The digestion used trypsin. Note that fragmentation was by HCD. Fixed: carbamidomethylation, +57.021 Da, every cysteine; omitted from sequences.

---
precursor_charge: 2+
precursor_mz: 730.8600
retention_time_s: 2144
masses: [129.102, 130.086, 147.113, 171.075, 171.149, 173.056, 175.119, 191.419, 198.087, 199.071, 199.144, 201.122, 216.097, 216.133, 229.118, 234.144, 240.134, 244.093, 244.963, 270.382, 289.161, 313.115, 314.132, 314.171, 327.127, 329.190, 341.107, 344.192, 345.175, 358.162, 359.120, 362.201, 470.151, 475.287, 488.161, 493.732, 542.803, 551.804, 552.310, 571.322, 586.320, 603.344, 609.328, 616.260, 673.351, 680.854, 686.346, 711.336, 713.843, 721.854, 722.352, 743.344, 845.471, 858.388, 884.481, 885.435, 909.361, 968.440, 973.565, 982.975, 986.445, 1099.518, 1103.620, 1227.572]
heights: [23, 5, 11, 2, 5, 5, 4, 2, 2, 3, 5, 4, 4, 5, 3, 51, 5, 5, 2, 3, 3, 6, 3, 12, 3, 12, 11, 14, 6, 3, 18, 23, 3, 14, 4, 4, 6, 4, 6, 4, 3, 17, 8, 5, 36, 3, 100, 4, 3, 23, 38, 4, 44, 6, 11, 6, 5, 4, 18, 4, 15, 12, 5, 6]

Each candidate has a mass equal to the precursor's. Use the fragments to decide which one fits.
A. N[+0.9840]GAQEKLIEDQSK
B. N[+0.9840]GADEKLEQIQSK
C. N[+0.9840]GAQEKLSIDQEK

Which one? B, N[+0.9840]GADEKLEQIQSK.

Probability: 99%
Ion assignments:
  129.102 y1-H2O
  130.086 y1-NH3
  147.113 y1
  173.056 b2
  216.097 a3
  216.133 y2-H2O
  234.144 y2
  244.093 b3
  341.107 b4-H2O
  344.192 y3-H2O
  345.175 y3-NH3
  359.120 b4
  362.201 y3
  470.151 b5-H2O
  475.287 y4
  488.161 b5
  493.732 b9++
  542.803 y9-H2O++
  551.804 y9++
  586.320 y5-NH3
  603.344 y5
  609.328 y10++
  616.260 b6
  673.351 y12++
  711.336 b7-H2O
  721.854 precursor-H2O++
  722.352 precursor-NH3++
  845.471 y7
  858.388 b8
  968.440 b9-H2O
  973.565 y8
  986.445 b9
  1099.518 b10
  1227.572 b11